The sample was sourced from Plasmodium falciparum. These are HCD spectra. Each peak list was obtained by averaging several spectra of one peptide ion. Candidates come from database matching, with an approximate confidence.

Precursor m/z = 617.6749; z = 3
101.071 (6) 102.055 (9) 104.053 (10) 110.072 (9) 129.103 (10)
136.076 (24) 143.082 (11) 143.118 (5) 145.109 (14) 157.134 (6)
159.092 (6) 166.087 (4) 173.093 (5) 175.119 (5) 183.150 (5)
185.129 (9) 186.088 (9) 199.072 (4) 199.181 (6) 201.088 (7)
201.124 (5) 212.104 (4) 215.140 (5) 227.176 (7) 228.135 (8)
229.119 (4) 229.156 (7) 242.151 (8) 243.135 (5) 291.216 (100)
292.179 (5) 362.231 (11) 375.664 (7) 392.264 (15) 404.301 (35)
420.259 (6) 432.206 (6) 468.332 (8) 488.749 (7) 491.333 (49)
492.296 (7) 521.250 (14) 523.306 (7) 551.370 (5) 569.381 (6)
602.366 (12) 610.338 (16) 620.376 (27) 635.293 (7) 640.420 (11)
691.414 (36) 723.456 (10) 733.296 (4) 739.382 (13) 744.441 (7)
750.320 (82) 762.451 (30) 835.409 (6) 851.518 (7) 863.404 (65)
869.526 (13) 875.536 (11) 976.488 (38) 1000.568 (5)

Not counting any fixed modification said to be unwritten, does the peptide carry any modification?
The answer is yes: an iTRAQ 4-plex tag on the N-terminus and an iTRAQ 4-plex tag on K14.

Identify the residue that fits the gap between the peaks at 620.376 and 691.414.
The match is alanine (A): gap 71.038, residue mass 71.037.

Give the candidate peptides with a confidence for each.
(+144.10)-FNDNDLLLAAESLK(+144.10) [confident]

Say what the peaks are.
291.216 = y1, 750.320 = b5, 863.404 = b6, 491.333 = y3, 976.488 = b7, 691.414 = y5, 404.301 = y2, 762.451 = y6, 620.376 = y4, 521.250 = b3, 145.109 = tag ion, 602.366 = y4-H2O, 875.536 = y7, 143.082 = internal AA, 185.129 = internal LA, 102.055 = E immonium, 635.293 = b4, 201.088 = internal AE, 744.441 = y6-H2O, 227.176 = internal LL, 199.181 = internal LL-CO, 157.134 = internal LA-CO, 835.409 = a6, 201.124 = internal SL, 173.093 = internal AE-CO, 292.179 = b1, 229.119 = internal DL, 733.296 = b5-NH3

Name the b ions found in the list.
b1, b3, b4, b5, b6 and b7.

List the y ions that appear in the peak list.
y1, y2, y3, y4, y5, y6 and y7.

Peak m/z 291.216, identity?
m/z 291.216: y1, the last residue (K), charge 1+.